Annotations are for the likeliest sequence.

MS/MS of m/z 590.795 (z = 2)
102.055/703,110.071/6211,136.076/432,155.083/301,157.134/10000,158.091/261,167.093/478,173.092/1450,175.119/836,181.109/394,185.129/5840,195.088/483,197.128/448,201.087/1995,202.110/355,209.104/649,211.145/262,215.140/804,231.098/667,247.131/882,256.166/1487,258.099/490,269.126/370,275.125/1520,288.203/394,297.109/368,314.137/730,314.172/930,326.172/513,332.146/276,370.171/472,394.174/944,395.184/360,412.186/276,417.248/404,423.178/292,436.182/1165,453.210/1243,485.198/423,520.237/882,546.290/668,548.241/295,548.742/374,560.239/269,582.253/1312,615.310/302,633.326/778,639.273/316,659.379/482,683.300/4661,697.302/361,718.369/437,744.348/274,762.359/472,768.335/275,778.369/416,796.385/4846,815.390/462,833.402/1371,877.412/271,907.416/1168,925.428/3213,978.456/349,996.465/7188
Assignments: y2 = 297.11, y3 = 453.21, y4 = 582.25, y5 = 683.30, y6 = 796.39, y7 = 925.43, y8 = 996.47, b2 = 185.13, b3 = 256.17, y3-NH3 = 436.18, y6-H2O = 778.37, y7-H2O = 907.42, y8-H2O = 978.46, a2 = 157.13, int(AE-CO) = 173.09, int(LT-H2O) = 197.13, int(AE) = 201.09, int(LT) = 215.14, int(TE) = 231.10, int(LAE) = 314.17, imm E = 102.06, imm Y = 136.08
Call: ALAELTERDY
Probability: 0.99
Explained intensity: 65% | Bonds covered: 7 of 9 | Neutral mass: 1179.575 Da | Peptide ends: one end was not made by the enzyme

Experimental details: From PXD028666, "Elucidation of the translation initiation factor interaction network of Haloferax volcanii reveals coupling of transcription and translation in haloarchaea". The specimen is from Haloferax volcanii. The sample: material: cytoplasmic extract, nickel affinity eluate; extract: His6-tag co-affinity isolation, tryptic digest. The sample was digested using trypsin. Run on LTQ Orbitrap Velos, fragmented with HCD.